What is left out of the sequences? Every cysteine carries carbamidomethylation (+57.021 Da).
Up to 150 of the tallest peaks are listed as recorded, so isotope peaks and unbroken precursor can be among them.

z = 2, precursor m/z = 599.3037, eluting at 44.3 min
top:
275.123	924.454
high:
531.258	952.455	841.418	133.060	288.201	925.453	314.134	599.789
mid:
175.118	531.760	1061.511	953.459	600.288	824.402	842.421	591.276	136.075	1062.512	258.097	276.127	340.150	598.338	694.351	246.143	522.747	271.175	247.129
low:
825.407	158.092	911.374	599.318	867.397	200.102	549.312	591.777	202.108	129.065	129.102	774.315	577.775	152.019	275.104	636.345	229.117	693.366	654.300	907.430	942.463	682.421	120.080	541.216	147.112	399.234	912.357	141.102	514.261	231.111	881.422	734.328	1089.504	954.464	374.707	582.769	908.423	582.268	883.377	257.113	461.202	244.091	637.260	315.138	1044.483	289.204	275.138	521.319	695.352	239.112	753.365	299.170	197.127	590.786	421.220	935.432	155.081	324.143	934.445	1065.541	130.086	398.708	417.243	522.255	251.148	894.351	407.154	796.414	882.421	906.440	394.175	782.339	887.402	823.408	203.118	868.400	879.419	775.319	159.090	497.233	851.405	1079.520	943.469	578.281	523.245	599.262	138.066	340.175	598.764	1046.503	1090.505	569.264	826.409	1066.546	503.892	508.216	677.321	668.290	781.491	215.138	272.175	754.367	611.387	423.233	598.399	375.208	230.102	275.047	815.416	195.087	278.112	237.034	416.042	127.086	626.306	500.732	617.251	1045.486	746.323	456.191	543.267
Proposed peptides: {"AGAVLHSGMQIN": "very high"}
Mods: none
Precursor mass error: -3.6 ppm
Intensity explained: 18%
Bond coverage: 9 of 11
Species: Mus musculus
Specificity: one end was not made by the enzyme
Residues the ladder does not order: A1-G2, L5-H6
Assignments: b2 (129.065); y1 (133.060); b3 (200.102); y2-NH3 (229.117); y2 (246.143); a4 (271.175); b4 (299.170); a6 (521.319); b6 (549.312); precursor-NH3^2+ (590.786); b7 (636.345); b8 (693.366); a9 (796.414); b9 (824.402); b9 13C (825.407); b9 13C2 (826.409); y8-H2O (881.422); y8-H2O 13C (882.421); b10-H2O (934.445); b10-NH3 (935.432); b10 (952.455); b10 13C (953.459); b10 13C2 (954.464); b11 (1065.541); b11 13C (1066.546)

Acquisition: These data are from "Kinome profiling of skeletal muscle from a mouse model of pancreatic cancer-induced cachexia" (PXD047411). Sample origin: Mus musculus. Conditions of this sample: strain: C57BL/6J; material: quadriceps muscle; extract: multiplexed kinase inhibitor bead enrichment. Proteins were digested with trypsin. Mass spectrometer: Q Exactive HF. Fragmentation method: HCD.